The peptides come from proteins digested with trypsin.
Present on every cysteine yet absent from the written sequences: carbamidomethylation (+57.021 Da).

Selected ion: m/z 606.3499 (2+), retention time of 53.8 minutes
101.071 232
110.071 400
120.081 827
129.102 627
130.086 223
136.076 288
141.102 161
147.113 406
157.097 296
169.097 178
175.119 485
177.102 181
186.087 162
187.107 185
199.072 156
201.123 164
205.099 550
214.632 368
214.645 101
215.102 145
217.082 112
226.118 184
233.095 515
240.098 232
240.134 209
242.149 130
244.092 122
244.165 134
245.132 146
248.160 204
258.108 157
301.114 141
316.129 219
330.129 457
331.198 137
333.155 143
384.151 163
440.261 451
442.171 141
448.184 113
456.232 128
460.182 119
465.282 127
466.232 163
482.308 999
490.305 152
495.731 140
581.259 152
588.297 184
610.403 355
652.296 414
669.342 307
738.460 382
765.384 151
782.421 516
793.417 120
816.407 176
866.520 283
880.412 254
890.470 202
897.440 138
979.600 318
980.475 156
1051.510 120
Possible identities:
1. TMLQQKPPIR (99%)
Calculated monoisotopic mass: 1210.6856 Da
Precursor error: -0.3 ppm
Backbone bonds with an ion: 6 of 9
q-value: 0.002
Precursor neutral mass: 1210.685 Da
Order taken from the database: T1-M2, P7-I9
Ion assignments:
101.071	imm Q
175.119	y1
205.099	a2
233.095	b2
456.232	b4-H2O
465.282	y4-NH3
482.308	y4
490.305	y8++
610.403	y5
738.460	y6
866.520	y7
979.600	y8